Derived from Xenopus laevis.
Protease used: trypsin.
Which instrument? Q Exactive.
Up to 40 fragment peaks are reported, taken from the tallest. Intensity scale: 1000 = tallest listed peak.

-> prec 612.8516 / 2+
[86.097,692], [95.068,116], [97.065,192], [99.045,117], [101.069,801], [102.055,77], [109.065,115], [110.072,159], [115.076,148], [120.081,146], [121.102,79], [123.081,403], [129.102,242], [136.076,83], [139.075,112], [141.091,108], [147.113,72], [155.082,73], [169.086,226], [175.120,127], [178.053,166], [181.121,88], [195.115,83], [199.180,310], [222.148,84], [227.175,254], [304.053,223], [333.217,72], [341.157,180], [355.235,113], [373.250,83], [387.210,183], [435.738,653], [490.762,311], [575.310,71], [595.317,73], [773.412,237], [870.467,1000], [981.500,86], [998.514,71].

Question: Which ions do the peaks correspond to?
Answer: immonium L/I (86.097); immonium E (102.055); y1 (175.120); a2 (199.180); b2 (227.175); b3 (355.235); y7++ (387.210); y8++ (435.738); y9-H2O++ (490.762); y5 (575.310); y7 (773.412); y8 (870.467); y9-NH3 (981.500); y9 (998.514)

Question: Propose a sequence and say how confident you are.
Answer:
1. LLQPPTSLAER: 99%

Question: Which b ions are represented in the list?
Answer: b2 and b3.

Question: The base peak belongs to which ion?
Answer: Ion: y8. m/z: 870.467. Corresponds to the last 8 residues (PPTSLAER), charge 1+.